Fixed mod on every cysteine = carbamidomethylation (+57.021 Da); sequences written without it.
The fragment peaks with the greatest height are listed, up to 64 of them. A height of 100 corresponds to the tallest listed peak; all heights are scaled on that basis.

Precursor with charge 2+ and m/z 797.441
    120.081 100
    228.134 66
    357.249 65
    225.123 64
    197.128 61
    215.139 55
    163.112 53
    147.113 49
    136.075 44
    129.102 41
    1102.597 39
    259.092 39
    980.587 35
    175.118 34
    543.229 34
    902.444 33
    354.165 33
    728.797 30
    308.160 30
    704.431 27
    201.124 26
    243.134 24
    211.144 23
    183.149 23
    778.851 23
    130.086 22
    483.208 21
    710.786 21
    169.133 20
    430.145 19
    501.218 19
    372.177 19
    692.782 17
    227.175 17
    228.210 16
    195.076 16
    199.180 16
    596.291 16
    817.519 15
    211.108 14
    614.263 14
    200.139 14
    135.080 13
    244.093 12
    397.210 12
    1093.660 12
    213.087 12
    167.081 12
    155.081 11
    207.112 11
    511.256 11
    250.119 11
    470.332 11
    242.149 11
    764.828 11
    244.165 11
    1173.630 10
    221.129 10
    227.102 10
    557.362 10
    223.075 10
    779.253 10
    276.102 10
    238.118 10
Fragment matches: [(147.113, "y1 +K"), (357.249, "y3 +PI"), (470.332, "y4 +L"), (557.362, "y5 +S"), (704.431, "y6 +F"), (817.519, "y7 +L"), (980.587, "y8 +Y"), (1093.660, "y9 +I"), (243.134, "b2 +(ac)-SL"), (372.177, "b3 +E"), (501.218, "b4 +E"), (129.102, "y1-H2O"), (130.086, "y1-NH3"), (225.123, "b2-H2O"), (354.165, "b3-H2O"), (483.208, "b4-H2O"), (596.291, "b5-H2O"), (215.139, "a2"), (183.149, "int LP-CO"), (201.124, "int SL"), (211.144, "int LP"), (259.092, "int EE"), (511.256, "int YLFS"), (120.081, "immonium F"), (136.075, "immonium Y")]
Peptide call: (ac)-SLEEIYLFSLPIK
Match confidence: favoured, 80%

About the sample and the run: The sample was taken from Homo sapiens. Recorded for this sample: strain: MOLM-14; material: cells; genotype: NRAS G12C; extract: multiplexed kinase inhibitor bead enrichment. For digestion, trypsin was used. Fragmentation was carried out by HCD, with Q Exactive HF as the instrument.